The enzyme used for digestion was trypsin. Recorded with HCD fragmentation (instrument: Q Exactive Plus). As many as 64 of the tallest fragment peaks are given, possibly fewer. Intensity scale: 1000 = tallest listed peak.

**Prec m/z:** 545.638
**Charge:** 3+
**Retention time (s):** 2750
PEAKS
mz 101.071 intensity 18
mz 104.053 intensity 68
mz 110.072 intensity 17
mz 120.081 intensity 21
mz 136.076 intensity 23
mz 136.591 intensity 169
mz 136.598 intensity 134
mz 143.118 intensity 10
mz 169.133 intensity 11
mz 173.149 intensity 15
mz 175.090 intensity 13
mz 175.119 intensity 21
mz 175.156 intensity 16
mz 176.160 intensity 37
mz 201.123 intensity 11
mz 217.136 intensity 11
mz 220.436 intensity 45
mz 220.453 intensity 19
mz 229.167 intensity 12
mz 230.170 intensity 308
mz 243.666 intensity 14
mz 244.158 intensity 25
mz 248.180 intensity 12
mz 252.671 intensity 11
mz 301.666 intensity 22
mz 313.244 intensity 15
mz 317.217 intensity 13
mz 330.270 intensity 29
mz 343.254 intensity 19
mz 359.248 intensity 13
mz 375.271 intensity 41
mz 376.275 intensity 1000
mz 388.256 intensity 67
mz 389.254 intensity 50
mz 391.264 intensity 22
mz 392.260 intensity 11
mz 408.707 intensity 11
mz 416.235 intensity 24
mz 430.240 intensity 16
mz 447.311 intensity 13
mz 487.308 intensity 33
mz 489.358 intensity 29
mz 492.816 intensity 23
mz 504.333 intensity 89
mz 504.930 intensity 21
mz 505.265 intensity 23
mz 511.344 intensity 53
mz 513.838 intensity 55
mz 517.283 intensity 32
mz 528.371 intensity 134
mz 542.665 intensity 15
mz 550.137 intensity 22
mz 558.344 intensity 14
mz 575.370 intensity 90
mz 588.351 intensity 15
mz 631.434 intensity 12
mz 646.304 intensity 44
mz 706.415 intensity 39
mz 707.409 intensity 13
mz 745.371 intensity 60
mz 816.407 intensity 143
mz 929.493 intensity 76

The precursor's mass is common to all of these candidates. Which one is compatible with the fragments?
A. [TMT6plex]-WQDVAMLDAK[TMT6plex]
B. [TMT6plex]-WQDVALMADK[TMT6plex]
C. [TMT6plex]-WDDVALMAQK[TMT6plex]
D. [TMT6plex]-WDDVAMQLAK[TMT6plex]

C
Counting the matched b and y ions gives 2 for A, 1 for B, 9 for C and 5 for D.

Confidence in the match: 99%
Identified fragments: y1 (376.275), cleaved tag (230.170), b5 (816.407), y3 (575.370), y2 (504.333), b6 (929.493), M immonium (104.053), a1 (388.256), b4 (745.371), b3 (646.304), y4 (706.415), y2-NH3 (487.308), y2-NH3²⁺ (244.158), Q immonium (101.071), y3-NH3 (558.344), y1-NH3 (359.248), y2²⁺ (252.671)